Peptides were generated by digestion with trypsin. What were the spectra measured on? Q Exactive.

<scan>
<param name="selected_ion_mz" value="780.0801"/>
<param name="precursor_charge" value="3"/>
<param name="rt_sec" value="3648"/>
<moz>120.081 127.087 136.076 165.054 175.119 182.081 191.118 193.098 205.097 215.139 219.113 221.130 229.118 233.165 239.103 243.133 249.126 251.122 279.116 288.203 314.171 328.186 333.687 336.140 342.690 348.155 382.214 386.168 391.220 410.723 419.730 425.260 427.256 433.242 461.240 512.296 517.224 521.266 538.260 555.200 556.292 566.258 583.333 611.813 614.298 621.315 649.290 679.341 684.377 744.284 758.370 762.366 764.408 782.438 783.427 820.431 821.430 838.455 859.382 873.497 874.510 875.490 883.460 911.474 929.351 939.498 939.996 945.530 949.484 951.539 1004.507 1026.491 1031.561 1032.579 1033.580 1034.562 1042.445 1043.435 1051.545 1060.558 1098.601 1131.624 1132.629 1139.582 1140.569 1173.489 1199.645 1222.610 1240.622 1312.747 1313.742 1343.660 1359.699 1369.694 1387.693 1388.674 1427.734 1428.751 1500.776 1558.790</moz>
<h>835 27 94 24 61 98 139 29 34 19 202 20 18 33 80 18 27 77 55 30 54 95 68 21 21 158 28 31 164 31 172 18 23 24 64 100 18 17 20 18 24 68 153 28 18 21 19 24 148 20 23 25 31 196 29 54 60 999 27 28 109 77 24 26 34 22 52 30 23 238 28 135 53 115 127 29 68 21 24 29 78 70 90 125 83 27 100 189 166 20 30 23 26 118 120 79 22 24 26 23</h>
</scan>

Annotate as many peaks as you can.
y_1 +R 175.12
y_2 +I 288.20
y_3 +H 425.26
y_4 +S 512.30
y_5 +A 583.33
y_6 +T 684.38
y_6++ 342.69
y_7++ +P 391.22
y_8 +G 838.46
y_8++ 419.73
y_9 +I 951.54
y_10 +F 1098.60
y_11 +T 1199.65
y_12 +I 1312.75
y_17++ 939.50
y_19++ +EI 1060.56
b_2 +FA 219.11
b_3 +E 348.16
b_4 +I 461.24
b_8 911.47
b_9 +D 1026.49
b_10 +I 1139.58
b_11 +T 1240.62
b_12 +F 1387.69
b_13 +I 1500.78
y_6-H2O++ 333.69
y_7-NH3 764.41
y_7-H2O++ 382.21
y_8-NH3 821.43
y_8-H2O++ 410.72
y_19-H2O++ 1051.55
b_11-H2O 1222.61
b_11-H2O++ 611.81
b_12-H2O 1369.69
a_2 191.12
a_4 433.24
a_12 1359.70
internal-IT 215.14
internal-TF-CO 221.13
internal-EI 243.13
internal-TF 249.13
internal-AEI 314.17
imm. F 120.08
y_12 iso1 1313.74

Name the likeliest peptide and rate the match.
FAEILEAHDITFIGPTASHIR, 0.99
Likely co-fragmented peptide: LDVVVSAPNQIFVR (2+, m/z 778.95): b_2 229.12, b_3 328.19, b_4 427.26, y_7 873.50, y_9 1031.56